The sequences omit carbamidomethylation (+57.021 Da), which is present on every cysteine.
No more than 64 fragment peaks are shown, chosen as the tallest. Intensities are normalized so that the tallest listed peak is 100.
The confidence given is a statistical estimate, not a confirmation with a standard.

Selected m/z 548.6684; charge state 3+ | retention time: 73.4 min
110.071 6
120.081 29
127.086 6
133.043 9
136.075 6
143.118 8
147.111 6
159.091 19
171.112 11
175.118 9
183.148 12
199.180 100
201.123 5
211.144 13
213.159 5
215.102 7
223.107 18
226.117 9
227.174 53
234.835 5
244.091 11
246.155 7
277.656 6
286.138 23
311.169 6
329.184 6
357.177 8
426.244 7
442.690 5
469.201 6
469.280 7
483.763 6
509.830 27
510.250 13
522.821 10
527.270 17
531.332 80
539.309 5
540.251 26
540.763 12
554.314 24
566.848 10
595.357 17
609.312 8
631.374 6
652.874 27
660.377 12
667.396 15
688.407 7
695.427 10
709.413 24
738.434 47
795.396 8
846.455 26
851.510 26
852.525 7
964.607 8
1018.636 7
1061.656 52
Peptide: LLLDGAPLIAIHK[+43.0058]AR, probability 85%
Calculated monoisotopic mass: 1642.9883 Da
Precursor error: -3.0 ppm
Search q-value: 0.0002
Source protein: Haloacid dehalogenase-like hydrolase domain-containing protein 2 (HDHD2, Q9H0R4)
Position in protein: 133-147
Organism: Homo sapiens
Identified fragments: {"175.12": "y1", "246.16": "y2", "554.31": "y4", "667.40": "y5", "738.43": "y6", "851.51": "y7", "964.61": "y8", "1061.66": "y9", "531.33": "y9^2", "566.85": "y10^2", "595.36": "y11^2", "652.87": "y12^2", "709.41": "y13^2", "227.17": "b2", "522.82": "y9-NH3^2", "199.18": "a2", "183.15": "internal-PL-CO", "211.14": "internal-PL", "226.12": "internal-GAP", "244.09": "internal-DGA", "286.14": "internal-LDG", "357.18": "internal-LDGA", "110.07": "H immonium"}

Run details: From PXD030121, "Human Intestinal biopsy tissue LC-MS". The specimen is from Homo sapiens. Sample conditions: material: colon biopsy tissue; clinical group: severe ulcerative colitis; treatment: none (no infliximab history). Protein digestion was performed with trypsin. These are HCD spectra acquired on Orbitrap Exploris 480.